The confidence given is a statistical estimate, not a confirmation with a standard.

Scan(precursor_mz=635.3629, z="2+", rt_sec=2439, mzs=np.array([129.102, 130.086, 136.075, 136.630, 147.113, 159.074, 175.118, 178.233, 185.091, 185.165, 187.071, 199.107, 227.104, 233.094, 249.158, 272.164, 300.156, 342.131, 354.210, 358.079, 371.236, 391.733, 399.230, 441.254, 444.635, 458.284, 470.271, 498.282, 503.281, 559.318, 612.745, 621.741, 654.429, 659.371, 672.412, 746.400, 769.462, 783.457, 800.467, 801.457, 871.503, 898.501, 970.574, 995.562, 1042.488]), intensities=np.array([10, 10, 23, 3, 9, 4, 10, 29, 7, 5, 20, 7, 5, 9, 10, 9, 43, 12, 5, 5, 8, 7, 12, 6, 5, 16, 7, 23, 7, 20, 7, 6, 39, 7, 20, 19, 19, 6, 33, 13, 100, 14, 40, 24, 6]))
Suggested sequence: N(+0.98)ALVAQLTSPVR
Certainty: firm
Formula: C55H96N16O18
Theoretical neutral mass: 1268.7089 Da
Error: +1.9 ppm
Intensity explained: 49%
Bond coverage: 8 of 11
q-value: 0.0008
Protein: Uncharacterized protein (I4F81_001388, A0ACC3BLK1)
Position in protein: 549-560
Observed mass: 1268.711 Da
Order not fixed by the main ion series: N1-A2, T8-S9, P10-V11
Fragment assignments:
mz,ion
175.118,y1
371.236,y3
559.318,y5
672.412,y6
800.467,y7
871.503,y8
970.574,y9
187.071,b2
300.156,b3
399.230,b4
354.210,y3-NH3
441.254,y4-NH3
391.733,y7-H2O^2
159.074,a2
272.164,a3
185.091,internal SP

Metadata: The sample originates from Pyropia haitanensis. Recorded for this sample: material: thalli; treatment: hydrated (control). The protein sample was treated with trypsin for digestion. Acquisition: HCD on Orbitrap Fusion Lumos.